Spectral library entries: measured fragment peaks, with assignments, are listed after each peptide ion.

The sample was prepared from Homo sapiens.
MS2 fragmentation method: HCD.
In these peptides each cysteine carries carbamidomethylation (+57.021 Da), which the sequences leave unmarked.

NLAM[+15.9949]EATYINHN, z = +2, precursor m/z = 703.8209
147.075   14
155.081   12
155.117   13
169.096   8
171.113   8
175.118   30
183.112   12
194.857   5
199.108   6
200.138   100 (a2)
202.051   8
219.079   9 (int. AM[+15.9949])
228.101   7
228.133   74 (b2)
240.133   12
243.130   7
248.085   14
248.348   6
252.108   7 (y2-H2O)
254.149   12
270.118   17 (y2)
277.084   9 (int. M[+15.9949]E)
282.142   10 (b3-NH3)
294.951   7
299.168   38 (b3)
326.747   7
348.117   8
360.707   7
384.160   32 (y3)
386.203   7
386.887   7
470.156   9
497.244   11 (y4)
566.247   15
575.262   9
582.292   30
595.263   8
614.745   14
623.755   52
632.760   97
634.288   10
648.288   12
660.323   88
661.296   12
673.318   9
682.338   10
686.793   9
761.356   42 (y6)
763.384   12
795.357   37
832.390   17 (y7)
926.139   10
944.413   15 (y8-NH3)
961.427   42 (y8)
965.464   33
1022.497   38
1023.483   16 (b9)
1108.474   41 (y9)
1116.497   11
1161.529   13
1179.504   46 (y10)
1222.873   10
1261.613   14
1368.634   10
Assignment confidence: 0.99

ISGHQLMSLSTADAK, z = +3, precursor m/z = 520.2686
110.072   21 (imm H)
120.081   9
129.102   38 (y1-H2O)
130.086   13 (y1-NH3)
136.076   9
147.113   18 (y1)
149.045   16
171.149   8
173.129   34 (a2)
183.149   7
195.088   14 (int. GH)
199.144   7
200.140   11 (y2-H2O)
201.123   15 (b2)
218.150   62 (y2)
232.141   7
260.197   6
261.125   14
264.109   9 (int. SGH-H2O)
266.125   7 (int. HQ)
281.050   19
281.143   12
282.120   11 (int. SGH)
283.049   9
288.117   9 (int. TAD)
296.165   7
299.062   50
301.059   21
304.680   19
323.145   8 (int. GHQ)
333.177   19 (y3)
337.685   8
344.977   8
345.976   11
346.197   13
346.973   7
375.150   11 (int. STAD)
404.213   18 (y4)
410.177   24 (int. SGHQ)
416.038   9
417.034   6
433.746   10
478.241   7
495.266   9 (a5)
505.262   29 (y5)
506.254   9
523.262   39 (b5)
539.248   10
561.281   7
574.286   8 (y6-H2O)
591.324   7
592.292   100 (y6)
614.327   11
619.332   6
636.353   26
654.302   22
705.378   24 (y7)
723.349   14 (y14^2)
767.383   8 (b7)
792.409   34 (y8)
836.404   17 (b8-H2O)
854.420   12 (b8)
923.450   12 (y9)
1036.537   10 (y10)
Assignment confidence: 0.99

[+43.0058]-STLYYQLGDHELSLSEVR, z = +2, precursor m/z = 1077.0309
129.102   4
136.076   19 (imm Y)
175.119   14 (y1)
189.087   4
196.072   11
214.082   50 (b2-H2O)
215.139   5 (int. TL)
232.093   20 (b2)
242.150   4 (int. QL)
246.181   5
274.187   22 (y2)
277.156   4 (int. LY)
284.160   11
292.130   11 (int. YQ)
299.140   5
299.171   6 (int. QLG)
302.171   5
317.182   18 (a3)
327.166   43 (b3-H2O)
328.151   4
330.130   4
345.177   100 (b3)
378.203   4 (int. TLY)
392.146   4
403.230   6 (y3)
455.193   9 (int. YYQ)
465.236   4
477.198   4
490.262   11 (y4)
491.212   6
505.231   4
508.240   41 (b4)
535.285   5 (y9^2)
552.243   4
576.193   4
603.345   7 (y5)
606.240   15
621.307   5 (y11^2)
671.303   5 (b5)
677.850   7 (y12^2)
690.378   20 (y6)
719.326   12
732.874   5 (y13-H2O^2)
733.371   10 (y13-NH3^2)
752.362   4
803.462   20 (y7)
806.404   4
823.410   8 (y14^2)
904.940   6 (y15^2)
932.504   17 (y8)
1055.530   6
1068.531   4
1069.564   48 (y9)
1184.592   12 (y10)
1223.597   5 (y11-H2O)
1241.612   60 (y11)
1336.698   4
1354.696   45 (y12)
1464.752   7 (y13-H2O)
1465.732   18 (y13-NH3)
1482.753   26 (y13)
1628.787   4 (y14-NH3)
1645.818   36 (y14)
1808.883   16 (y15)
Assignment confidence: 0.99